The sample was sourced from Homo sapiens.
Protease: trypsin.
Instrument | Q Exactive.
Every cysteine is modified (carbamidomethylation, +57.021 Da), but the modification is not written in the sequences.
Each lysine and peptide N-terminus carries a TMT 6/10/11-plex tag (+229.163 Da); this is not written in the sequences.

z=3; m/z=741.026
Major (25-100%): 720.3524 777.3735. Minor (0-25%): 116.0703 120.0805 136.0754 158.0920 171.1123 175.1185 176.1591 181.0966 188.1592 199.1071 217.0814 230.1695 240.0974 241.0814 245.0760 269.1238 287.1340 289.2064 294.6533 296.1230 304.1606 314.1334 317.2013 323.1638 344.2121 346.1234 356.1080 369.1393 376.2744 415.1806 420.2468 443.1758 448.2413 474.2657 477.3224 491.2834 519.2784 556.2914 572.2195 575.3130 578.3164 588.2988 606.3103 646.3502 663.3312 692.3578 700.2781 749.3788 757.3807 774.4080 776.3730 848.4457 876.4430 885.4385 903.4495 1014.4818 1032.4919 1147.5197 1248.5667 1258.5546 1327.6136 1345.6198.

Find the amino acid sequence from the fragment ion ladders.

A neutral mass of 2220.056 Da follows from the precursor at m/z 741.026 with charge 3+.

The y ions, taken from the C-terminus, build up from water plus a proton (19.018):
y1 175.1185: +156.1007 = R
y2 304.1606: +129.0421 = E
y4 474.2657: +170.1051 = possibly A + V, or G + L/I (order not shown)
y5 575.3130: +101.0473 = T
y6 646.3502: +71.0372 = A
y7 774.4080: +128.0578 = Q
y8 903.4495: +129.0415 = E
y9 1032.4919: +129.0424 = E
y10 1147.5197: +115.0278 = D
y11 1248.5667: +101.0470 = T
y12 1345.6198: +97.0531 = P
From: last y ion; to: whole peptide (MH+); difference: 875.44 = a gap of unknown composition

b ladder (N-terminus first), start = proton (1.007):
b1 317.2013: +316.1940 = S with the terminal +229.16
b2 448.2413: +131.0400 = M
b3 519.2784: +71.0371 = A
b4 606.3103: +87.0319 = S
b5 663.3312: +57.0209 = G
b6 720.3524: +57.0212 = G
b7 777.3735: +57.0211 = G
b8 876.4430: +99.0695 = V

Result: SMASGGGVPTDEEQAT{170.1051}ER, incomplete where a mass is shown.

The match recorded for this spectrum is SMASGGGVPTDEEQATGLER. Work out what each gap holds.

GL weighs 170.106, for the gap of 170.1051.
Its calculated mass is 2220.053 Da, and the precursor gives 2220.056.

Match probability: 0.99
Assigned peaks: 175.1185 y1; 304.1606 y2; 474.2657 y4; 575.3130 y5; 646.3502 y6; 774.4080 y7; 903.4495 y8; 1032.4919 y9; 1147.5197 y10; 1248.5667 y11; 1345.6198 y12; 317.2013 b1; 448.2413 b2; 519.2784 b3; 606.3103 b4; 663.3312 b5; 720.3524 b6; 777.3735 b7; 876.4430 b8; 158.0920 y1-NH3; 287.1340 y2-NH3; 757.3807 y7-NH3; 885.4385 y8-H2O; 1014.4818 y9-H2O; 1327.6136 y12-H2O; 588.2988 b4-H2O; 289.2064 a1; 420.2468 a2; 491.2834 a3; 578.3164 a4; 692.3578 a6; 749.3788 a7; 848.4457 a8; 171.1123 internal-GL; 181.0966 internal-PT-H2O; 199.1071 internal-PT; 217.0814 internal-TD; 245.0760 internal-DE; 296.1230 internal-PTD-H2O; 314.1334 internal-PTD; 346.1234 internal-TDE; 443.1758 internal-PTDE; 572.2195 internal-PTDEE; 700.2781 internal-PTDEEQ; 230.1695 whole tag